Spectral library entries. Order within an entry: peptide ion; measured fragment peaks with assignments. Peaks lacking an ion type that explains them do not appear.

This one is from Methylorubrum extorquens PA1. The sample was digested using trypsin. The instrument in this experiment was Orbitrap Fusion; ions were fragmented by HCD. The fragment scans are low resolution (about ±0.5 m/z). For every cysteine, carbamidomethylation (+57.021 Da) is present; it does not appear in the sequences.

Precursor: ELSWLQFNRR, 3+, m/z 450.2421
159.09 18 imm(W)
175.07 14 y1
215.11 19 a2
360.74 28 y5++
417.31 100 y6++
516.36 22 b4
553.77 67 y8++
592.46 3 y4
610.56 3 y9++
629.48 14 b5
720.52 3 y5
Probability: 99%

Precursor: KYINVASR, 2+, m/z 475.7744
136.26 17 imm(Y)
175.03 34 y1
292.13 13 b2
333.10 13 y3
432.29 32 y4
467.23 54 p-H2O++
546.36 53 y5
547.38 18 y5 M+1
659.47 93 y6
660.48 17 y6 M+1
822.54 100 y7
823.53 38 y7 M+1
Probability: 99%

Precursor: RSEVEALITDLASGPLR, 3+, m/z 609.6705
175.01 16 y1
288.13 12 y2
393.38 32 b7++
442.34 46 y4
500.36 13 b9++
529.24 62 y5
583.37 12 y6-NH3 or b5-H2O
600.37 52 y6
672.31 64 b6
713.59 32 y7
714.57 11 y7 M+1
785.45 100 b7
786.39 16 b7 M+1
828.55 17 y8
898.60 14 b8
929.55 21 y9
Probability: 99%